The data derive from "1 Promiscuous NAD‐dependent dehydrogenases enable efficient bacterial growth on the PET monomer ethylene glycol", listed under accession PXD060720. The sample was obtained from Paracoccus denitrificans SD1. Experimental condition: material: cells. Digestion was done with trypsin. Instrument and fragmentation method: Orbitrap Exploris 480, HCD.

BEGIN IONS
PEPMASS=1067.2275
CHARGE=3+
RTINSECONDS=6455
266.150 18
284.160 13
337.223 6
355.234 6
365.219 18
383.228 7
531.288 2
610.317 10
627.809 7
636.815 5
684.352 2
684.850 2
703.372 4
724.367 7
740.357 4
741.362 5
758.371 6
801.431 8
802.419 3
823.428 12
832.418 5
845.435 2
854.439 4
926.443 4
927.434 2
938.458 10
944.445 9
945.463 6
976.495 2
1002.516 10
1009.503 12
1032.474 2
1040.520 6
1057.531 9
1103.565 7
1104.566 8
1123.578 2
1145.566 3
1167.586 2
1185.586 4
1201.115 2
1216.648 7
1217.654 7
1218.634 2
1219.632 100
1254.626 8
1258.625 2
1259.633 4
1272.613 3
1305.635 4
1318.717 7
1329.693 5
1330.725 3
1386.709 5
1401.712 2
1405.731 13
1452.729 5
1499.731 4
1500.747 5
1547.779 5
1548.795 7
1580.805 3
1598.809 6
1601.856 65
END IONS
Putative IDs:
  VAGTAQTEWIQSLGGVPVSVPIADVYSGLER (fairly high, 90%)
Bonds covered: 14 of 30; Protein: TRAP dicarboxylate transporter-DctP subunit (Pden_3540, A1B7W6); Species: Paracoccus denitrificans; Neutral mass: 3198.661 Da; Residues the ladder does not order: V1-E8, L13-G15, P17-V18, P21-I22, Y26-R31
Peak assignments: y11 (1219.632) | y15 (1601.856) | int(PVS-H2O) (266.150) | y13 (1405.731) | int(PVS) (284.160) | y7 (823.428) | y9 (1009.503) | y11++ (610.317) | y8 (938.458) | b10 (1057.531) | b9 (944.445) | y15++ (801.431) | y10-H2O (1104.566) | b12-H2O (1254.626) | y6 (724.367) | int(VPVS) (383.228) | y12 (1318.717) | b8 (758.371) | b10-NH3 (1040.520) | b16 (1598.809) | b15 isotope (1500.747) | b9-H2O (926.443) | b11 (1185.586) | b8-H2O (740.357) | b15 (1499.731) | y13++ (703.372) | b16-H2O (1580.805) | b12 (1272.613) | b9-NH3 (927.434) | b11-H2O (1167.586)